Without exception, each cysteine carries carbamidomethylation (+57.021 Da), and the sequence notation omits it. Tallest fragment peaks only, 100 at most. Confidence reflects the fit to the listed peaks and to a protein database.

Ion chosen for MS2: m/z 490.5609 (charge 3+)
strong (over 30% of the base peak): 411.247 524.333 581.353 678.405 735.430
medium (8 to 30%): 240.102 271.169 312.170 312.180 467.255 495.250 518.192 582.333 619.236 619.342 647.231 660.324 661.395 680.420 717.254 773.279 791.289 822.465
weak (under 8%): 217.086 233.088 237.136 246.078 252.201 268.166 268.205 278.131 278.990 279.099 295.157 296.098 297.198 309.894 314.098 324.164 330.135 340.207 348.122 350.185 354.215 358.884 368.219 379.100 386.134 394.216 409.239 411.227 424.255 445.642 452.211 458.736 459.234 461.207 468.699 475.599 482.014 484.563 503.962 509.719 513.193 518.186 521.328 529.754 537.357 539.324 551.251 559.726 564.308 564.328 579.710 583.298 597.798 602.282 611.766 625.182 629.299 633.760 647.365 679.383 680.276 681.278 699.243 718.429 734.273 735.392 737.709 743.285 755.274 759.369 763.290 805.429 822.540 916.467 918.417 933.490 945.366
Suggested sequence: [Gln->pyro-Glu]-QEYDESGPGIVHR [almost certain, 99%]
Modifications: cyclisation to pyroglutamate on the N-terminus
Elemental formula: C63H92N18O23
Calculated mass: 1468.6583 Da
Mass error: +1.8 ppm
Bonds covered: 7 of 12
Measured neutral mass: 1468.661 Da
Residues whose order the peaks leave open: Q1-E5, H12-R13
Annotated peaks:
y5: 581.353
y3: 411.247
y6: 678.405
y7: 735.430
y4: 524.333
y8: 822.465
y2: 312.180
y9-H2O^2+: 467.255
internal PGI: 268.166
p-H2O^3+: 484.563
y5-NH3: 564.328
y8-NH3: 805.429
y3-NH3: 394.216
internal VH: 237.136
y2-NH3: 295.157
y7^2+: 368.219
b3-H2O: 386.134
internal YD: 279.099
y9-H2O: 933.490

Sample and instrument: The digesting enzyme was trypsin. Recorded on timsTOF Pro.